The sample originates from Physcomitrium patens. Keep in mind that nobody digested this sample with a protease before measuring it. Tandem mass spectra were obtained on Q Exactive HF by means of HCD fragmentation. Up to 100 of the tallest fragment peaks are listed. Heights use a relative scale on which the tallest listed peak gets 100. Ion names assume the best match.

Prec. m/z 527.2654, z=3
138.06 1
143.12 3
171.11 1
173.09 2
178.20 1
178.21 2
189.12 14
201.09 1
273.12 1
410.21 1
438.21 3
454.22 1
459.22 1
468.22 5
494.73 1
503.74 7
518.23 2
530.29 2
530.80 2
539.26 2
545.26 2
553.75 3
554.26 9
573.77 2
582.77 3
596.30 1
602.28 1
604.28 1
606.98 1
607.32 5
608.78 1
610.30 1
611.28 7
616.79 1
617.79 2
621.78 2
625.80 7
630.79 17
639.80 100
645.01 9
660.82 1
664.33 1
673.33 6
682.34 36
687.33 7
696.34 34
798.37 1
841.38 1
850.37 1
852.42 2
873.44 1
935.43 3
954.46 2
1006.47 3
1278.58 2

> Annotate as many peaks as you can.
171.11 → y2-H2O
173.09 → b2
189.12 → y2
273.12 → internal TGGG
410.21 → a5
438.21 → b5
468.22 → b10++
494.73 → b11-H2O++
503.74 → b11++
539.26 → b6
545.26 → b12-H2O++
554.26 → b12++
573.77 → b13-H2O++
582.77 → b13++
602.28 → b14-H2O++
611.28 → b14++
630.79 → b15-H2O++
639.80 → b15++
687.33 → b16-H2O++
696.34 → b16++
798.37 → b9
935.43 → b10
1006.47 → b11
1278.58 → b15

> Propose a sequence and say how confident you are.
  ATAGHTTGTHATGGGLLG - firm

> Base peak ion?
m/z 639.80 is due to b15++, that is, the first 15 residues (ATAGHTTGTHATGGG), charge 2+.